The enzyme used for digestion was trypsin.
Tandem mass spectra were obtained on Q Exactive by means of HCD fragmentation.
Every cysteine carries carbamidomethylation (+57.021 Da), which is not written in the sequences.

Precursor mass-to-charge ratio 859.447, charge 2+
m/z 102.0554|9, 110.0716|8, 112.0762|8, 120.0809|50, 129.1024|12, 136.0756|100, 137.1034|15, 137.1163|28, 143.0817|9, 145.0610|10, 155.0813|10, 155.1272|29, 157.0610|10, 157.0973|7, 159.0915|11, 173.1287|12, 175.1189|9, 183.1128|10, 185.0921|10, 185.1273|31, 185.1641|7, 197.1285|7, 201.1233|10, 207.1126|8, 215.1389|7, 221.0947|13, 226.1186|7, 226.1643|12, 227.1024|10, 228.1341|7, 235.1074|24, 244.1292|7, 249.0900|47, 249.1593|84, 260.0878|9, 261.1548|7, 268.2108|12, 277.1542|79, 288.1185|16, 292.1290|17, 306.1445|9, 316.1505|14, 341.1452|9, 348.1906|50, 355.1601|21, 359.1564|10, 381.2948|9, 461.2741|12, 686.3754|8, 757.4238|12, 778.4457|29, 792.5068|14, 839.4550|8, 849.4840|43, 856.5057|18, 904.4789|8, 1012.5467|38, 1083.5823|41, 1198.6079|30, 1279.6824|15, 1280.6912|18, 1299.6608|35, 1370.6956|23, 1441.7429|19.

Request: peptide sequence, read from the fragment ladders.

Precursor m/z = 859.447, charge = 2+, neutral mass = 1716.879 Da.

The y series is read from the C-terminus and starts from water plus a proton (19.018):
y1 185.1273: +166.1095 = R(+10.01)
y3 461.2741: +276.1468 = a gap consistent with L/I + Y
y ion 778.4457: +317.1716 = unidentified residues
y ion 849.4840: +71.0383 = A
y ion 1012.5467: +163.0627 = Y
y ion 1083.5823: +71.0356 = A
y ion 1198.6079: +115.0256 = D
y ion 1299.6608: +101.0529 = T
y ion 1441.7429: +142.0821 = a mass that would fit A + A
Mass difference, last y ion to MH+: 276.14 = a gap consistent with L/I + Y

Series: b; read from: N-terminus; start: a proton (1.007):
b2 277.1542: +276.1469 = a gap consistent with L/I + Y
b3 348.1906: +71.0364 = A
b ion 1370.6956: +1022.5050 = unidentified residues
Last b ion to whole peptide (MH+, less water): 329.18 = unidentified residues

Across the two ladders, b 348.1906 to the complement of y 1299.6608: 71.04 = A
Across the two ladders, b 1370.6956 to the complement of y 461.2741: 113.08 = L/I
Across the two ladders, b 1370.6956 to the complement of y 185.1273: 163.07 = Y

So far the sequence reads [276.1469 Da]AATDAYA[317.1716 Da]LYR(+10.01), with masses in place of the unread parts. Each L may be isoleucine.

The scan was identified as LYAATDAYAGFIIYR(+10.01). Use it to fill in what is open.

276.1469 Da is LY, whose residues add up to 276.147.
317.1716 Da is GFI, whose residues add up to 317.174.
Whole peptide: calculated 1716.875 Da, measured 1716.879.

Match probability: 99%
Annotation: imm F = 120.0809, imm Y = 136.0756, internal AA = 143.0817, y1 = 185.1273, internal YA-CO = 207.1126, internal AAT-H2O = 226.1186, internal YA = 235.1074, internal AAT = 244.1292, a2 = 249.1593, b2 = 277.1542, internal ATD = 288.1185, internal YAG = 292.1290, internal YAA = 306.1445, b3 = 348.1906, internal AATD = 359.1564, y3 = 461.2741, y6 = 778.4457, y7 = 849.4840, y8 = 1012.5467, y9 = 1083.5823, y10 = 1198.6079, y11 = 1299.6608, b13 = 1370.6956, y13 = 1441.7429